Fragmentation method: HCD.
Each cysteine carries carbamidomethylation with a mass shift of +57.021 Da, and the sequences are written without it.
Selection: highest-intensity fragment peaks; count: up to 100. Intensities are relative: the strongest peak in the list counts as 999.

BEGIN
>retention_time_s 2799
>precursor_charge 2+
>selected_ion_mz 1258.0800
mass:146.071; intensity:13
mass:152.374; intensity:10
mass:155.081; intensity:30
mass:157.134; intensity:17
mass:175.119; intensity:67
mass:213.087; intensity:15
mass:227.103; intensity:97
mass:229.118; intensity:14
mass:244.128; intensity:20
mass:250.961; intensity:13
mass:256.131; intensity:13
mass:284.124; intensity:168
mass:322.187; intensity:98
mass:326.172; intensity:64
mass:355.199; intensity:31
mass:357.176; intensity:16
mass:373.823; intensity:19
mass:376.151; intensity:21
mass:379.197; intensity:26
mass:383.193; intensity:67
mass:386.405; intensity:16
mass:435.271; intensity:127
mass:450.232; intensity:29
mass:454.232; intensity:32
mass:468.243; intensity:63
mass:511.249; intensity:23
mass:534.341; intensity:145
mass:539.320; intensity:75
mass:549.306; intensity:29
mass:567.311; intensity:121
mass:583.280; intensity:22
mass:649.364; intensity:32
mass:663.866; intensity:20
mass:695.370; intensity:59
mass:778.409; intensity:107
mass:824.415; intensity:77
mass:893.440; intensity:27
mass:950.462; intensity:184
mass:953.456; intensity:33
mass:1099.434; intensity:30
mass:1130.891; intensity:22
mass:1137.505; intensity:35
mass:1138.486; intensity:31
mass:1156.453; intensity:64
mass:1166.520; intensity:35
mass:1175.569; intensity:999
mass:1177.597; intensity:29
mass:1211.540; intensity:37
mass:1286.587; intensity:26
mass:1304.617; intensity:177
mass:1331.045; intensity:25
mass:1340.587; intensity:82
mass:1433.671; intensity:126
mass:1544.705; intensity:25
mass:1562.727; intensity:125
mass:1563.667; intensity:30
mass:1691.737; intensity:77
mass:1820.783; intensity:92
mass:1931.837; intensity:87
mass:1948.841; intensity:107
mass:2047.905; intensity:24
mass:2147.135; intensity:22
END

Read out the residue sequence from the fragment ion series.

A neutral mass of 2514.145 Da follows from the precursor at m/z 1258.0800 with charge 2+.

Beginning at water plus a proton (19.018), read the y ions from the C-terminus:
y1 175.119: +156.101 = R
y2 322.187: +147.068 = F
y3 435.271: +113.084 = L/I
y4 534.341: +99.070 = V
y5 649.364: +115.023 = D
y6 778.409: +129.045 = E
y7 893.440: +115.031 = D
y8 950.462: +57.022 = G
y10 1175.569: +225.107 = possibly P + Q (order not shown)
y11 1304.617: +129.048 = E
y? 1691.737: +387.120 = a gap of unknown composition
y? 1820.783: +129.046 = E
y? 1948.841: +128.058 = Q
y? 2047.905: +99.064 = V
Subtracting the last y ion from MH+: 467.25 = a gap of unknown composition

b fragments, read from the N-terminus, starting with one proton (1.007):
b? 468.243: +467.236 = a gap of unknown composition
b? 567.311: +99.068 = V
b? 695.370: +128.059 = Q
b? 824.415: +129.045 = E
b? 953.456: +129.041 = E
b? 1211.540: +258.084 = a gap consistent with E + E
b? 1340.587: +129.047 = E

Partial sequence: (467.236 Da)VQEE(258.084 Da)E(225.107 Da)GDEDVLFR. L = Leu or Ile.

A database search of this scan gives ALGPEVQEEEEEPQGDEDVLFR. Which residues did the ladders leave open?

ALGPE accounts for the 467.236 gap (calc. 467.238).
EE accounts for the 258.084 gap (calc. 258.085).
PQ accounts for the 225.107 gap (calc. 225.111).
The peptide's calculated mass is 2514.140 Da.

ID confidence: very strong
Marked peaks: 175.12 = y1, 322.19 = y2, 435.27 = y3, 534.34 = y4, 649.36 = y5, 778.41 = y6, 893.44 = y7, 950.46 = y8, 1175.57 = y10, 1304.62 = y11, 1691.74 = y14, 1820.78 = y15, 1948.84 = y16, 2047.91 = y17, 1137.51 = y19(2+), 468.24 = b5, 567.31 = b6, 695.37 = b7, 824.42 = b8, 953.46 = b9, 1211.54 = b11, 1340.59 = b12, 450.23 = b5-H2O, 549.31 = b6-H2O, 157.13 = a2, 539.32 = a6, 155.08 = internal GP, 227.10 = internal PE, 229.12 = internal EV, 284.12 = internal GPE, 326.17 = internal PEV, 357.18 = internal EVQ, 383.19 = internal GPEV, 454.23 = internal PEVQ